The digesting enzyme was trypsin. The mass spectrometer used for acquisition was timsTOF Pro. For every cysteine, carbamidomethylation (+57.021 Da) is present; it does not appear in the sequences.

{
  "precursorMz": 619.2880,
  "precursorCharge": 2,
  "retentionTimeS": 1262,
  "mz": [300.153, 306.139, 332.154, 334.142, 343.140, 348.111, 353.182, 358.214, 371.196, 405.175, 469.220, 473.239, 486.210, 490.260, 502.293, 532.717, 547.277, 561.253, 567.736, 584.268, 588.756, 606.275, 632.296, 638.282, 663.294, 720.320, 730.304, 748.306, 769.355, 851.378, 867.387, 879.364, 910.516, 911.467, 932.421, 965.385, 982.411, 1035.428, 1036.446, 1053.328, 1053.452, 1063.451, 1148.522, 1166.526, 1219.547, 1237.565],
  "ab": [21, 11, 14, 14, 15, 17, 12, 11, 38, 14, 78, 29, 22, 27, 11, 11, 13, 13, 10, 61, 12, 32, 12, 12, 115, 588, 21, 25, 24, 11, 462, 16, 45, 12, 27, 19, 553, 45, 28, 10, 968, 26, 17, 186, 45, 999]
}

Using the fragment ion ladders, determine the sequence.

Since the precursor at m/z 619.2880 has charge 2+, its neutral mass is 1236.561 Da.

The y-ion series, read from the C-terminus, with a start of 19.018 (water plus a proton):
y ion 469.220: +450.202 = a gap (residues unknown)
y ion 606.275: +137.055 = H
y ion 663.294: +57.019 = G
y ion 720.320: +57.026 = G
y ion 867.387: +147.067 = F
y ion 982.411: +115.024 = D
y ion 1053.452: +71.041 = A
y ion 1166.526: +113.074 = L/I
Final y -> MH+: 71.04 = A

b ions, from the N-terminus, starting at a proton (1.007):
b ion 371.196: +370.189 = a gap (residues unknown)
b ion 632.296: +261.100 = a mass that would fit F + N
b ion 769.355: +137.059 = H
b ion 932.421: +163.066 = Y
b ion 1063.451: +131.030 = M
Subtracting water and the last b ion from MH+: 156.11 = R

Sequence matched: ALADFGGHYMR (theoretical mass 1236.571 Da). Note that the steps do not separate L from I.

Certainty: almost certain
Peak annotations: p at 1237.565, y9 at 1053.452, y6 at 720.320, y8 at 982.411, y7 at 867.387, y10 at 1166.526, y5 at 663.294, y3 at 469.220, y9-H2O at 1035.428, b4 at 371.196, y4 at 606.275, b9 at 932.421, b10 at 1063.451, b8 at 769.355, int. LAD at 300.153, y8-NH3 at 965.385, y10-H2O at 1148.522, y5 2+ at 332.154, b7 at 632.296, b4-H2O at 353.182